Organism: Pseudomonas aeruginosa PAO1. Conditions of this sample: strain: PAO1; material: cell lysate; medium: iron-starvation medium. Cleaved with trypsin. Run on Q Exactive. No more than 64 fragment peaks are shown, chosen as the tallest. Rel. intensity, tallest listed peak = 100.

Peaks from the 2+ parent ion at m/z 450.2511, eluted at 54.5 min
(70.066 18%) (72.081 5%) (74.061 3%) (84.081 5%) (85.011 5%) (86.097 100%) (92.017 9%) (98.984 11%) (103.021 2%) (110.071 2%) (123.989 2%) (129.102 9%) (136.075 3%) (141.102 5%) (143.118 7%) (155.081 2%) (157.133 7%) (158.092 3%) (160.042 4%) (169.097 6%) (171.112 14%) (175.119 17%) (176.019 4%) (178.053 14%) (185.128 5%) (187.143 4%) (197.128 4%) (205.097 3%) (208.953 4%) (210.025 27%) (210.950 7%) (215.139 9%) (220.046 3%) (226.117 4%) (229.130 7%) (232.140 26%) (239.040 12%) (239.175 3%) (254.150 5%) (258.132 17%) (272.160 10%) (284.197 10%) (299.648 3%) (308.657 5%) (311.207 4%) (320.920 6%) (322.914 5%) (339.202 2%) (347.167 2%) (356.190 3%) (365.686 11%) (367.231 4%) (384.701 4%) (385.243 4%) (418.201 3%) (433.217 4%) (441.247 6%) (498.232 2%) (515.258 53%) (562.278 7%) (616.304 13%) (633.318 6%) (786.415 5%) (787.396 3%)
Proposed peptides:
  LGLTPADGR (prob. 99%)
Formula: C38H66N12O13
Matched intensity: 64%
Backbone bonds with an ion: 8 of 8
Neutral mass: 898.488 Da
Labelled peaks: imm P (70.07) | imm T (74.06) | imm L/I (86.10) | PA-CO internal (141.10) | a2 (143.12) | y1-NH3 (158.09) | PA internal (169.10) | b2 (171.11) | y1 (175.12) | LT-CO internal (187.14) | LT-H2O internal (197.13) | LT internal (215.14) | y2 (232.14) | GLT-H2O internal (254.15) | y5++ (258.13) | GLT internal (272.16) | b3 (284.20) | y6-H2O++ (299.65) | y6++ (308.66) | y3 (347.17) | y7-H2O++ (356.19) | b4-H2O (367.23) | y8-H2O++ (384.70) | b4 (385.24) | y4 (418.20) | precursor-H2O++ (441.25) | y5-NH3 (498.23) | y5 (515.26) | y6 (616.30) | y8 (786.42)